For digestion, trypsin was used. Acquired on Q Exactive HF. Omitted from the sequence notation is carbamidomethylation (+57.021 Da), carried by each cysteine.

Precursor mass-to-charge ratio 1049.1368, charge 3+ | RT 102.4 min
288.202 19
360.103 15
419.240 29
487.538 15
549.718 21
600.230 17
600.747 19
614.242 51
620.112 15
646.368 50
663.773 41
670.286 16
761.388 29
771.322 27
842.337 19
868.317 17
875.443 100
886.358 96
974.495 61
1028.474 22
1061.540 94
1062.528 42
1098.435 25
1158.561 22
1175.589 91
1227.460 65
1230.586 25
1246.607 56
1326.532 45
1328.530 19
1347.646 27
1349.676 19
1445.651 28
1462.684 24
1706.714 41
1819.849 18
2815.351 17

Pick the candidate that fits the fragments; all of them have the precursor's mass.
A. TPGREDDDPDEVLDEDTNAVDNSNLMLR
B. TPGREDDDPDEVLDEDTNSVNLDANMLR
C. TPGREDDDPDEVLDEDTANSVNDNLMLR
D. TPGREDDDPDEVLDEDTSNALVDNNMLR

Select C (TPGREDDDPDEVLDEDTANSVNDNLMLR).

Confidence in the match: 99%
Identified fragments: y2 = 288.202; int. EDD = 360.103; y3 = 419.240; b10²⁺ = 549.718; b11²⁺ = 614.242; y5 = 646.368; b12²⁺ = 663.773; y6 = 761.388; b7 = 771.322; b15²⁺ = 842.337; y7 = 875.443; b8 = 886.358; y8 = 974.495; y9 = 1061.540; b10 = 1098.435; y10-NH3 = 1158.561; y10 = 1175.589; b11 = 1227.460; y11 = 1246.607; b12 = 1326.532; y12 = 1347.646; y25²⁺ = 1445.651; y13 = 1462.684; y16 = 1819.849